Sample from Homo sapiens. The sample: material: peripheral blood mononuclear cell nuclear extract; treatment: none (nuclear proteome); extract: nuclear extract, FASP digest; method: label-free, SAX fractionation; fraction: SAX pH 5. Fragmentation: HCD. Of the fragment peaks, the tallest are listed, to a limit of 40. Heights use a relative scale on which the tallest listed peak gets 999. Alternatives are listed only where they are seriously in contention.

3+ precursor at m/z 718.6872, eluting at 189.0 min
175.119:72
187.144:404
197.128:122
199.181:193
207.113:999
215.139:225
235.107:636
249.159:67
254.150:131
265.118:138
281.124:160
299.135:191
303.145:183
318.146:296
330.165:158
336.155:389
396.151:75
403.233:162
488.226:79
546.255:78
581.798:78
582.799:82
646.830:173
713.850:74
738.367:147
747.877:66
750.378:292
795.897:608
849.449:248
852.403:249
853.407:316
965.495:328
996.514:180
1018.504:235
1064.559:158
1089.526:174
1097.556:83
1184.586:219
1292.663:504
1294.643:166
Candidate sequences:
#1 AYTIDPSNPMVLNHLANHF (99%)
Elemental formula: C97H144N26O28S | Monoisotopic mass: 2153.0364 Da | Mass error: +1.6 ppm | Explained intensity: 72% | Backbone bonds with an ion: 11 of 18 | Protein: RNA polymerase-associated protein CTR9 homolog (CTR9, Q6PD62) | Residues the ladder does not order: A1-Y2, P6-N8, P9-M10, H14-L15, A16-N17, H18-F19
Peak assignments: 187.144 int. TI-CO, 197.128 int. TI-H2O, 207.113 a2, 215.139 int. TI, 235.107 b2, 265.118 int. YT, 281.124 int. PSN-H2O, 299.135 int. PSN, 303.145 y2, 318.146 b3-H2O, 330.165 int. TID, 336.155 b3, 488.226 y4, 546.255 b5-H2O, 646.830 y11²⁺, 738.367 y6, 795.897 y14²⁺, 852.403 y7, 853.407 y15²⁺, 965.495 y8, 1064.559 y9, 1292.663 y11